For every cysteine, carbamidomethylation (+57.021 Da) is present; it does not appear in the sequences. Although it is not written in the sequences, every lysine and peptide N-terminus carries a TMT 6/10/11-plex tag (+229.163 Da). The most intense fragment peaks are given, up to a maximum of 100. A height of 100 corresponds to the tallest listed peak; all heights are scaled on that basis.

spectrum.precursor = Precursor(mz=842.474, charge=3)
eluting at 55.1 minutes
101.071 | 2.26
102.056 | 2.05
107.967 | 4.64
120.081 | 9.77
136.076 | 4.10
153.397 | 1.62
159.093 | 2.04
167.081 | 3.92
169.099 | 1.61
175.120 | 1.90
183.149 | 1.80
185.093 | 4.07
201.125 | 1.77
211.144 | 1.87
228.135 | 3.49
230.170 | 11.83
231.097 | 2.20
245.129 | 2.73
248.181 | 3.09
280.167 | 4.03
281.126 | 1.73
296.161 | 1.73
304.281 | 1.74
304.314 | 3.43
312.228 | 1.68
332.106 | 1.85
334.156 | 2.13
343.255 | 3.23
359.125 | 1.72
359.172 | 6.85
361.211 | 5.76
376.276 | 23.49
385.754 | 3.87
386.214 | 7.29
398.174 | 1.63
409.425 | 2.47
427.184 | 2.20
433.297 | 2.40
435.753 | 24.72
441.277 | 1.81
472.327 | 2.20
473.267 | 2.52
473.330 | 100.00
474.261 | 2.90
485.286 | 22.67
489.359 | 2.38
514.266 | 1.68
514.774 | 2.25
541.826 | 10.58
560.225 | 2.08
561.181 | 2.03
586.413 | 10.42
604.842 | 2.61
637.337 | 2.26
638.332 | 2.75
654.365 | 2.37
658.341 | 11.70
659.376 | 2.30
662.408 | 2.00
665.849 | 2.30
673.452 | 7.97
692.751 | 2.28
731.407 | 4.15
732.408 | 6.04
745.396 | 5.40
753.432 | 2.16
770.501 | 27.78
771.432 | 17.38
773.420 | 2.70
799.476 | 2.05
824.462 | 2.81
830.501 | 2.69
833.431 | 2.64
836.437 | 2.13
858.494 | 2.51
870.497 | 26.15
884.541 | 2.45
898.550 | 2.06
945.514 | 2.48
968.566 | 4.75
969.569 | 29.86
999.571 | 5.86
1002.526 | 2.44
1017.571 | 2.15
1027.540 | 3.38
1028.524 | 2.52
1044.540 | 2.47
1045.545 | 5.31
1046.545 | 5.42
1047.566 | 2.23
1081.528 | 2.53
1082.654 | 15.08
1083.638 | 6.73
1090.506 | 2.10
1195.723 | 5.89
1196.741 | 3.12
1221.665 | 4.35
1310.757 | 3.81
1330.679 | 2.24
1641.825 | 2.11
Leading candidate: MPAEIVVLLDSEDNPSLPK - 99%
Formula: C107[13C]8H191N23[15N]2O35S; Theoretical neutral mass: 2524.3864 Da; Share of listed intensity explained: 56%; Backbone bonds with an ion: 15 of 18; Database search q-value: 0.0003; Protein match: Spindlin interactor and repressor of chromatin binding (Spindoc, A0A0G2KB48); Location: 173-191; Taxon: Rattus norvegicus; Neutral mass: 2524.400 Da
Assignments:
imm. E: 102.056
internal-PS-H2O: 167.081
internal-PA: 169.099
internal-LP-CO: 183.149
internal-PS: 185.093
internal-SL: 201.125
internal-LP: 211.144
whole tag: 230.170
internal-IVV: 312.228
b1+: 361.211
y1+: 376.276
y5++: 385.754
y2+: 473.330
y3+: 586.413
b4+: 658.341
y10++: 665.849
y4+: 673.452
b5-H2O+: 753.432
y5+: 770.501
b5+: 771.432
b6+: 870.497
y6+: 884.541
b7+: 969.569
y7+: 999.571
b8+: 1082.654
b9+: 1195.723
b10+: 1310.757
y10+: 1330.679

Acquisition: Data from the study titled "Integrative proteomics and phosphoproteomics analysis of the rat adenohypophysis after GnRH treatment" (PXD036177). The sample was obtained from Rattus norvegicus. Enzyme: trypsin. For these measurements the instrument was Q Exactive HF and fragmentation was done by HCD.